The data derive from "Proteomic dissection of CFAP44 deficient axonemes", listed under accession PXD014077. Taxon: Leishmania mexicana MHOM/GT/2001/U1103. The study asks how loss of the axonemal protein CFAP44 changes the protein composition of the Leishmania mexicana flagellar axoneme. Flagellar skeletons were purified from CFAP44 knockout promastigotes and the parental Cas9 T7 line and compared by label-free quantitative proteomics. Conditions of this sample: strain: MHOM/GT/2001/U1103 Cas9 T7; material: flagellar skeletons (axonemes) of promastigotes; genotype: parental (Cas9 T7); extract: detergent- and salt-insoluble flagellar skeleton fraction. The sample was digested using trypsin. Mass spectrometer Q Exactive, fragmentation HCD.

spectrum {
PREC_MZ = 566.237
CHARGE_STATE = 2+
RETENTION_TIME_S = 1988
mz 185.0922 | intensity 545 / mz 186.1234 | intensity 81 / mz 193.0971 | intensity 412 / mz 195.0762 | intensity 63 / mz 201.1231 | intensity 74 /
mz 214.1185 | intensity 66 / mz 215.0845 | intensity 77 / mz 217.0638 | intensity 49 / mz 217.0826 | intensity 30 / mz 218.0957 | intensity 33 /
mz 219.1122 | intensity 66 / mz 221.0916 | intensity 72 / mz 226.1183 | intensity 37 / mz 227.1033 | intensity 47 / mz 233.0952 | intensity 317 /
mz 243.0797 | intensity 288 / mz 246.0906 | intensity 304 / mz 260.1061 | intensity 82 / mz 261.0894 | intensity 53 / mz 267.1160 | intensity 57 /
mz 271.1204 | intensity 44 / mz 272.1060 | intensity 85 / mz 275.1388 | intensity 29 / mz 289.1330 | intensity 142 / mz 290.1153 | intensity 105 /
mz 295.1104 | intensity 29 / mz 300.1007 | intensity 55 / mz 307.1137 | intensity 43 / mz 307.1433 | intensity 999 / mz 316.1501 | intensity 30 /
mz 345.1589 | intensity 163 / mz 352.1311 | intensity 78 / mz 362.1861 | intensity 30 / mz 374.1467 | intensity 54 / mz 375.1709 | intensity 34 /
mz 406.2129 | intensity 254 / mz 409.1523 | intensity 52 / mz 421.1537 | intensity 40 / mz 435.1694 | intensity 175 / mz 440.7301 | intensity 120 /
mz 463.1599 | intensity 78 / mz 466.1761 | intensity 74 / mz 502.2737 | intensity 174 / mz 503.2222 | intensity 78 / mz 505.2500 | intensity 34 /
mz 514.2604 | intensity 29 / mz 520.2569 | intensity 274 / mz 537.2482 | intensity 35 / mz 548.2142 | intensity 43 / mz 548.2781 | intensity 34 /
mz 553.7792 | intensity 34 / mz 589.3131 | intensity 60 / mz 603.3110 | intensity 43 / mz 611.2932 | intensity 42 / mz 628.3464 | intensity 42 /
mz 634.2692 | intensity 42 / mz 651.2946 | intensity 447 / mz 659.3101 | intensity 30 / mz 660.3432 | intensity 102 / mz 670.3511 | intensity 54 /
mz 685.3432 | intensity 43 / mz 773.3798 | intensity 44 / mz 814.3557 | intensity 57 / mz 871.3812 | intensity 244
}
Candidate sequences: {"EMGYMNVC[Carbamidomethyl]K": "secure"}
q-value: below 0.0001
Protein: Mitochondrial phosphate transporter (LMXM_34_4430, E9B6X2)
Protein's organism: Leishmania mexicana
Measured neutral mass: 1130.459 Da
Peak identities: {"int. NV-CO": 186.12, "int. GY-CO": 193.10, "int. NV": 214.12, "int. MN-CO": 218.10, "int. GY": 221.09, "a_2+": 233.10, "b_2-H2O+": 243.08, "int. MN": 246.09, "int. VC[Carbamidomethyl]": 260.11, "b_2+": 261.09, "int. YM-CO": 267.12, "y_2-H2O+": 289.13, "a_3+": 290.12, "int. YM": 295.11, "b_3-H2O+": 300.10, "y_2+": 307.14, "int. MNV": 345.16, "int. MGY": 352.13, "int. NVC[Carbamidomethyl]": 374.15, "y_3+": 406.21, "int. YMN": 409.15, "b_4-H2O+": 463.16, "int. GYMN": 466.18, "y_4-NH3+": 503.22, "y_4+": 520.26, "y_5-NH3+": 634.27, "y_5+": 651.29, "y_6+": 814.36, "y_7+": 871.38}